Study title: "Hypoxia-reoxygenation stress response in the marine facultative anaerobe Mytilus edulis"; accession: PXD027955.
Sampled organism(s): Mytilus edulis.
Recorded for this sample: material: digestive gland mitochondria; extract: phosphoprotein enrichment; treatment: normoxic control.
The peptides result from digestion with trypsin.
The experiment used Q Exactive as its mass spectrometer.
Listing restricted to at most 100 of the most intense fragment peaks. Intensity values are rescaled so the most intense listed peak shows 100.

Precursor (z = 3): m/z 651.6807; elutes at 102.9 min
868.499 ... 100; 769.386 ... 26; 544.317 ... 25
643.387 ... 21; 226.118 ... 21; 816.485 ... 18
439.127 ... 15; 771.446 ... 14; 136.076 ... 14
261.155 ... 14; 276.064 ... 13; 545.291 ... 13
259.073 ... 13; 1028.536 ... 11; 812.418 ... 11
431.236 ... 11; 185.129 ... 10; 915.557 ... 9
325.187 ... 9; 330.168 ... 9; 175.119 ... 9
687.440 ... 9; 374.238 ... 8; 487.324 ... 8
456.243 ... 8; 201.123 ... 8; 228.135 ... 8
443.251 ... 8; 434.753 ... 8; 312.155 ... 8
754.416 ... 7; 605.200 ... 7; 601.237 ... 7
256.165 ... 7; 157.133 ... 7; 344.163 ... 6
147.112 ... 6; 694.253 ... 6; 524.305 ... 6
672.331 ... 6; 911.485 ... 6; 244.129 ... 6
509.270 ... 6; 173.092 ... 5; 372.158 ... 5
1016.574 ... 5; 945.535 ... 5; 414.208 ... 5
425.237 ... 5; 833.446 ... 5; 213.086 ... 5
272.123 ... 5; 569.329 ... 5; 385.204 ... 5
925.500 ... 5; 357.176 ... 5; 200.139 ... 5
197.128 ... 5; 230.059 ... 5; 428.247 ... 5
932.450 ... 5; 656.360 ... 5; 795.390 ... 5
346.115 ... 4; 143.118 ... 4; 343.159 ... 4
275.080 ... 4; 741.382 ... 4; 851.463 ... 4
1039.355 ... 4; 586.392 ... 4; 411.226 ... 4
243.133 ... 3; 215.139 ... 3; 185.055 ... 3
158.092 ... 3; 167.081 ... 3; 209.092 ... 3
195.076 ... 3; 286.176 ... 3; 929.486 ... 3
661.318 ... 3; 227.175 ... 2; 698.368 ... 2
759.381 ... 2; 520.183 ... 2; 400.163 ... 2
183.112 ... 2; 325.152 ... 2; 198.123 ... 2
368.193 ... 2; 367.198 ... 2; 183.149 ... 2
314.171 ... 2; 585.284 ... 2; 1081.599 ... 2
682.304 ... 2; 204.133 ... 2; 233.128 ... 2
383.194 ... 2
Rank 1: LAAAELENLC[+57.0215]PQVINAAR
Estimated probability: 99%
Mods: carbamidomethylation on C10 | Monoisotopic mass: 1952.0149 Da | Error: +2.7 ppm | Intensity explained: 41% | Cleavages seen: 13 of 17 | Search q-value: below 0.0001 | Protein: CTNNA (MEDL_25726, A0A8S3RZT4) | Residues: 363-380 | Neutral mass: 1952.020 Da | Order not shown by the fragments: L1-A2, A4-E5, N15-A17
Annotation: y1 = 175.119; y4 = 431.236; y5 = 544.317; y6 = 643.387; y7 = 771.446; y8 = 868.499; y8^2+ = 434.753; y9 = 1028.536; b2 = 185.129; b3 = 256.165; b5 = 456.243; b6 = 569.329; b7 = 698.368; b8 = 812.418; b9 = 925.500; y1-NH3 = 158.092; y4-NH3 = 414.208; y7-NH3 = 754.416; y8-NH3 = 851.463; b8-NH3 = 795.390; a2 = 157.133; a5 = 428.247; AAE internal = 272.123; AEL internal = 314.171; PQV internal = 325.187; AAAE internal = 343.159; LEN internal = 357.176